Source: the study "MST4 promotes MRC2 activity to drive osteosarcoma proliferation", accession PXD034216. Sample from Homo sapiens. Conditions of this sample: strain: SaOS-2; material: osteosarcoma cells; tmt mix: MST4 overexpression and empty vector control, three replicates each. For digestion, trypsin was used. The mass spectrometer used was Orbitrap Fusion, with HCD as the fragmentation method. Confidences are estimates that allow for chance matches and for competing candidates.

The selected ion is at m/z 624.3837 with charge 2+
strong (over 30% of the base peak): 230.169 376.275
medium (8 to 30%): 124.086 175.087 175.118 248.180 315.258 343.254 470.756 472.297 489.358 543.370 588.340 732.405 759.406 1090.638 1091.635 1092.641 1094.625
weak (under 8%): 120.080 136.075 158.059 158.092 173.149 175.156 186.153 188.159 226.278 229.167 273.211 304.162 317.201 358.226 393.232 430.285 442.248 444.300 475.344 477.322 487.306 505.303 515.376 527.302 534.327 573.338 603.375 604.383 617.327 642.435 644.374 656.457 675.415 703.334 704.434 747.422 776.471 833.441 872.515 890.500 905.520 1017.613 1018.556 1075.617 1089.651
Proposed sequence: (+229.16)-LETADLK(+229.16)
Match probability: 0.99
Mods: a TMT 6/10/11-plex tag on the N-terminus and a TMT 6/10/11-plex tag on K7
Error: -0.8 ppm
Intensity explained: 41%
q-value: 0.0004
Precursor neutral mass: 1246.753 Da
Identified fragments: 376.275 [y1]; 489.358 [y2]; 604.383 [y3]; 675.415 [y4]; 776.471 [y5]; 905.520 [y6]; 343.254 [b1]; 472.297 [b2]; 573.338 [b3]; 644.374 [b4]; 759.406 [b5]; 315.258 [a1]; 444.300 [a2]; 230.169 [intact tag]